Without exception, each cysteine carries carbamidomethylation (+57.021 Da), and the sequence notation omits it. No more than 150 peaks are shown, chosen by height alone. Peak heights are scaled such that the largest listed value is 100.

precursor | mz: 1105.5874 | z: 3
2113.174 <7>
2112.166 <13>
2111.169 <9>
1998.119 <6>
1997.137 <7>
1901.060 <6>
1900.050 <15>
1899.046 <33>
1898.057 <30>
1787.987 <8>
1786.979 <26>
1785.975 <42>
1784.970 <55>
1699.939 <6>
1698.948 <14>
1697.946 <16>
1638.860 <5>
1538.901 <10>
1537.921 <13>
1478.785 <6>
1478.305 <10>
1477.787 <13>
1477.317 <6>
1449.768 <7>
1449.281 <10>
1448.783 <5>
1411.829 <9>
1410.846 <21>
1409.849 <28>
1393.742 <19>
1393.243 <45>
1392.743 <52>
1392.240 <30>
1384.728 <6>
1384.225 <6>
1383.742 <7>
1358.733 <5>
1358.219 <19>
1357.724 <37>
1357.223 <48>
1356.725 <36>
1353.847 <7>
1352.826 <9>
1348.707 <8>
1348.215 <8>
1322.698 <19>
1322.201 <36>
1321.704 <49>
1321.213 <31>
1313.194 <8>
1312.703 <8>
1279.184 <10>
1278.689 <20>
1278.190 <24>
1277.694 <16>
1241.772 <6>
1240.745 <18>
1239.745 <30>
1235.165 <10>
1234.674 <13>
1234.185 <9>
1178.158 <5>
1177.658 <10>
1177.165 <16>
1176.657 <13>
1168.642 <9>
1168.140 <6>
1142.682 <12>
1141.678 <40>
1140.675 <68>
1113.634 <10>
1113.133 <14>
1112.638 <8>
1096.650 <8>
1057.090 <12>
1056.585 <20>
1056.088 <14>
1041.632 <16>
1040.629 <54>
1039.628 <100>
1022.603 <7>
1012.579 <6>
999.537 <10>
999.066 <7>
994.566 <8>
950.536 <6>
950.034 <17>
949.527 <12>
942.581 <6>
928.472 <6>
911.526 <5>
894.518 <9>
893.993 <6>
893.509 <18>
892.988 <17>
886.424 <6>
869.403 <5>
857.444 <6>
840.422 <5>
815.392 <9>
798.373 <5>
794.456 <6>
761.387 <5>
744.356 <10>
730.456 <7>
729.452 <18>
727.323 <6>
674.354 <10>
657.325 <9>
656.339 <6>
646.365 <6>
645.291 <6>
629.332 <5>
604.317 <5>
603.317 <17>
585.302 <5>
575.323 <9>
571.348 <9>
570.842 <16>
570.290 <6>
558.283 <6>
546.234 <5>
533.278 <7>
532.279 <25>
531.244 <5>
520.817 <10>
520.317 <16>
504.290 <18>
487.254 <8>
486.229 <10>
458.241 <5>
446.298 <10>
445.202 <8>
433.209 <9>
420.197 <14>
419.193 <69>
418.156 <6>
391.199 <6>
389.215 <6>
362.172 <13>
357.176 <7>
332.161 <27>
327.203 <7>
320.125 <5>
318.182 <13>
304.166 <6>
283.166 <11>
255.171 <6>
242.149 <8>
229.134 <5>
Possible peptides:
#1 DVFGLAASSDQLNVISCQGLVTPGRP[Oxidation]GISLVK | 70%
Observed mass: 3313.740 Da
Peak assignments: 446.30: y4; 729.45: y7 +P[Oxidation]GI; 942.58: y9 +GR; 1039.63: y10 +P; 520.32: y10++; 1140.68: y11 +T; 570.84: y11++; 1239.75: y12 +V; 1352.83: y13 +L; 1409.85: y14 +G; 1537.92: y15 +Q; 1697.95: y16 +C; 1784.97: y17 +S; 892.99: y17++; 1898.06: y18 +I; 949.53: y18++; 1997.14: y19 +V; 999.07: y19++; 2111.17: y20 +N; 1056.09: y20++; 1112.64: y21++ +L; 1176.66: y22++ +Q; 1234.19: y23++ +D; 1277.69: y24++ +S; 1321.21: y25++ +S; 1356.73: y26++ +A; 1392.24: y27++ +A; 1448.78: y28++ +L; 362.17: b3 +DVF; 419.19: b4 +G; 532.28: b5 +L; 603.32: b6 +A; 674.35: b7 +A; 761.39: b8 +S; 1022.60: y10-NH3; 1168.14: y22-NH3++; 1312.70: y25-NH3++; 1348.22: y26-NH3++; 1383.74: y27-NH3++; 585.30: b6-H2O; 656.34: b7-H2O; 391.20: a4; 575.32: a6; 242.15: internal-QL; 304.17: internal-VFG; 318.18: internal-FGL; 327.20: internal-LNV; 357.18: internal-DQL; 418.16: internal-SSDQ; 420.20: b4 isotope; 520.82: y10++ isotope; 533.28: b5 isotope; 571.35: y11++ isotope; 604.32: b6 isotope; 730.46: y7 isotope; 950.03: y18++ isotope; 950.54: y18++ 2nd isotope; 1040.63: y10 isotope; 1041.63: y10 2nd isotope; 1056.59: y20++ isotope; 1057.09: y20++ 2nd isotope; 1113.13: y21++ isotope; 1113.63: y21++ 2nd isotope; 1141.68: y11 isotope; 1142.68: y11 2nd isotope; 1168.64: y22-NH3++ isotope; 1177.17: y22++ isotope; 1177.66: y22++ 2nd isotope; 1178.16: y22++ 3rd isotope; 1240.75: y12 isotope; 1278.19: y24++ isotope; 1278.69: y24++ 2nd isotope; 1279.18: y24++ 3rd isotope; 1313.19: y25-NH3++ isotope; 1321.70: y25++ isotope; 1322.20: y25++ 2nd isotope; 1322.70: y25++ 3rd isotope; 1348.71: y26-NH3++ isotope; 1357.22: y26++ isotope; 1357.72: y26++ 2nd isotope; 1358.22: y26++ 3rd isotope; 1392.74: y27++ isotope; 1393.24: y27++ 2nd isotope; 1393.74: y27++ 3rd isotope; 1410.85: y14 isotope; 1449.28: y28++ isotope; 1698.95: y16 isotope; 1699.94: y16 2nd isotope; 1785.98: y17 isotope; 1786.98: y17 2nd isotope; 1787.99: y17 3rd isotope; 1899.05: y18 isotope; 1900.05: y18 2nd isotope; 1901.06: y18 3rd isotope; 2112.17: y20 isotope; 2113.17: y20 2nd isotope

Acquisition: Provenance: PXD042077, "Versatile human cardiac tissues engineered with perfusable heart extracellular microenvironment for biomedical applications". The sample under study is from Sus scrofa domesticus. Sample conditions: material: decellularized heart extracellular matrix hydrogel. Protease for the digest: trypsin. For these measurements the instrument was Q Exactive HF and fragmentation was done by HCD.